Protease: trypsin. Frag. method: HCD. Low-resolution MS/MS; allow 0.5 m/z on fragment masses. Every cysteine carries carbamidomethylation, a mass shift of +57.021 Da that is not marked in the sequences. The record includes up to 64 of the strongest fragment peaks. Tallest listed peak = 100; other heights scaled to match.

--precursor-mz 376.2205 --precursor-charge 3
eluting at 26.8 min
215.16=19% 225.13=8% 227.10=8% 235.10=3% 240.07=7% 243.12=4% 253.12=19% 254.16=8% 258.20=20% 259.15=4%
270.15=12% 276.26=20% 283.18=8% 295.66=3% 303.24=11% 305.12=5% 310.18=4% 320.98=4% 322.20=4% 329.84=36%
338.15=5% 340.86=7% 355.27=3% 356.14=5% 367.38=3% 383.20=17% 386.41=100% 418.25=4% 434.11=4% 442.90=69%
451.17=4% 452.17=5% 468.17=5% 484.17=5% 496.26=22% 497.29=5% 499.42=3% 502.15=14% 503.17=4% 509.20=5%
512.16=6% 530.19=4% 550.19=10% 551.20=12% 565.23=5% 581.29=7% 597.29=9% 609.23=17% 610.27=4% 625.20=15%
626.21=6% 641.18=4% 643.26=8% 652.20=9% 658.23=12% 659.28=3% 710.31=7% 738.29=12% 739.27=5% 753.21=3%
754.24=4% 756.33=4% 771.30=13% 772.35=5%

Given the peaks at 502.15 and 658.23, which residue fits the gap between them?
For a gap of 156.08, the match is arginine (R), with residue mass 156.10.

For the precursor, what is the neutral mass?
From (m/z − 1.00728) × 3 we get 1125.640 Da.

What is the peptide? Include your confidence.
ELIIRPEEK [0.99]

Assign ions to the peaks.
502.15 (y4); 658.23 (y5); 329.84 (y5^2); 771.30 (y6); 386.41 (y6^2); 442.90 (y7^2); 356.14 (b3); 625.20 (b5); 503.17 (y4+i); 626.21 (b5+i); 659.28 (y5+i); 772.35 (y6+i)

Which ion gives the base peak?
m/z 386.41 corresponds to y6^2, i.e. the last 6 residues (IRPEEK), charge 2+.

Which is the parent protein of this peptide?
Transcription-repair-coupling factor (mfd, P37474), residues 228 to 236.